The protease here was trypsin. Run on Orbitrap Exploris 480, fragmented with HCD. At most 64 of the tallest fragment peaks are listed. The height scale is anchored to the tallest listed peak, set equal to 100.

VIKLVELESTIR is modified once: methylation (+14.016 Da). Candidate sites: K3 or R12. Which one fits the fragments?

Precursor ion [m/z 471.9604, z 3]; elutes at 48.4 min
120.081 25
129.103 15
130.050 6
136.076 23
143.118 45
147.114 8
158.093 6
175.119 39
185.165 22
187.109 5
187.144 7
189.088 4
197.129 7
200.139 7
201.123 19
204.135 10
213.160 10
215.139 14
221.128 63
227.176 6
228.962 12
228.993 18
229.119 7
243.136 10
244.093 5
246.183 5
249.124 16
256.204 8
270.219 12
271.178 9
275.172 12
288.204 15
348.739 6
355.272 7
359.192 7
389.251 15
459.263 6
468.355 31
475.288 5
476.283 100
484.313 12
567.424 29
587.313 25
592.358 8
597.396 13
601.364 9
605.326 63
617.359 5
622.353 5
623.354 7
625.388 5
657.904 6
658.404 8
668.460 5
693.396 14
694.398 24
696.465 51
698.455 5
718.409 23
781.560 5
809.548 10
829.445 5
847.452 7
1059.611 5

The peptide is VIK[Methyl]LVELESTIR; the site is K3. y4 at 476.283, y5 at 605.326 and b6 at 696.465: consistent with K3, not with R12.

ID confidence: fairly high
Fragment annotation: 158.093 y1-NH3, 175.119 y1, 185.165 a2, 187.144 internal-TI-CO, 189.088 internal-ST, 197.129 internal-TI-H2O, 201.123 internal-VE-CO, 213.160 b2, 215.139 internal-TI, 229.119 internal-VE, 243.136 internal-EL, 256.204 internal-IK[Methyl], 271.178 y2-NH3, 288.204 y2, 348.739 b6++, 355.272 b3, 389.251 y3, 468.355 b4, 476.283 y4, 484.313 internal-K[Methyl]LVE, 567.424 b5, 587.313 y5-H2O, 592.358 y10-H2O++, 601.364 y10++, 605.326 y5, 657.904 y11++, 658.404 y11++ isotope, 696.465 b6, 718.409 y6, 781.560 a7, 809.548 b7, 829.445 y7-H2O, 847.452 y7, 1059.611 y9